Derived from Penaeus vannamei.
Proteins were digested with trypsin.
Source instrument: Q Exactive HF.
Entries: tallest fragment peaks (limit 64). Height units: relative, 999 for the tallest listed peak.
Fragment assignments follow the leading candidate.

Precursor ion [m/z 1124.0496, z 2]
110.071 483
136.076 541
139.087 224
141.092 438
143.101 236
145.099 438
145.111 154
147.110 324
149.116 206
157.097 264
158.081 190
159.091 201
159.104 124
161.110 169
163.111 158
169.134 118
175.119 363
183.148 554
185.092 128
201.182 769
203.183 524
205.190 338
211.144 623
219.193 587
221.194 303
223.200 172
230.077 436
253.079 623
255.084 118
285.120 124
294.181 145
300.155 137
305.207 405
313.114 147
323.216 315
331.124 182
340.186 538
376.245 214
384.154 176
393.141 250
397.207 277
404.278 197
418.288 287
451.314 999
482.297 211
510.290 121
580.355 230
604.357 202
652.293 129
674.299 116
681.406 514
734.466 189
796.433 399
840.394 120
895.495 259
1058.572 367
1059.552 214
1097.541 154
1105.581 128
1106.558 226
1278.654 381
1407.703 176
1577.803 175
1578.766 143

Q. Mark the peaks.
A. 451.31 is y1 | 580.36 is y2 | 681.41 is y3 | 796.43 is y4 | 895.50 is y5 | 1058.57 is y6 | 1278.65 is y8 | 1407.70 is y9 | 1577.80 is y11 | 230.08 is b2 | 331.12 is b3 | 840.39 is b8 | 313.11 is b3-H2O | 652.29 is b6-H2O | 300.16 is int LEG | 340.19 is int PLE | 384.15 is int GYY | 397.21 is int PLEG | 510.29 is int PLEGL | 136.08 is imm(Y)

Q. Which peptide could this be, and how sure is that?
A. DNTPLEGLEGYYVDTEK(+304.21) (very strong, 99%)

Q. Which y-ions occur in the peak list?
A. y1, y2, y3, y4, y5, y6, y8, y9 and y11.

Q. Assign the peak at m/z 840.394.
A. m/z 840.394 = b8; the first 8 residues (DNTPLEGL), charge 1+.

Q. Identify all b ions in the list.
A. b2, b3 and b8.

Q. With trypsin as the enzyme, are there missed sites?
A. Zero missed sites.